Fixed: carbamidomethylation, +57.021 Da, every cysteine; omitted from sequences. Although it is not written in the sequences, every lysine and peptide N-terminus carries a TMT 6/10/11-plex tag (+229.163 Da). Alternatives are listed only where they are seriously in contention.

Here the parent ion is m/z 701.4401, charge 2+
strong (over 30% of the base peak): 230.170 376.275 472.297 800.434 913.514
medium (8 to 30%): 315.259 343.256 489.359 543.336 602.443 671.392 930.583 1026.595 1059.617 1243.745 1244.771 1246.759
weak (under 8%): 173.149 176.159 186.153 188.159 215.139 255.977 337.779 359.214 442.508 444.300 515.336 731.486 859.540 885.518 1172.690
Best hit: IEAQELLK (99%)
Mods: only the fixed ones
Chemical formula: C58[13C]8H114N12[15N]2O18
Monoisotopic mass: 1400.8645 Da
Precursor mass error: +0.8 ppm
Explained intensity: 83%
Cleavages seen: 7 of 7
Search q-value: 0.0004
Protein: Tyrosine-protein kinase Fer (FER, P16591)
Location: 468-475
Taxon: Homo sapiens
Observed mass: 1400.866 Da
Order taken from the database: none
Explained peaks:
230.170 intact tag
315.259 a(1)+
343.256 b(1)+
376.275 y(1)+
444.300 a(2)+
472.297 b(2)+
489.359 y(2)+
515.336 a(3)+
543.336 b(3)+
602.443 y(3)+
671.392 b(4)+
731.486 y(4)+
800.434 b(5)+
859.540 y(5)+
885.518 a(6)+
913.514 b(6)+
930.583 y(6)+
1026.595 b(7)+
1059.617 y(7)+

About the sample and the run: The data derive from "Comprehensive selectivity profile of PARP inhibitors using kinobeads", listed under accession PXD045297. Material from Homo sapiens was analysed. Recorded for this sample: material: lysate mix of HEK293, K-562, HepG2 cells and placenta; method: kinobeads pull-down, TMT labelled. Digestion protease: trypsin.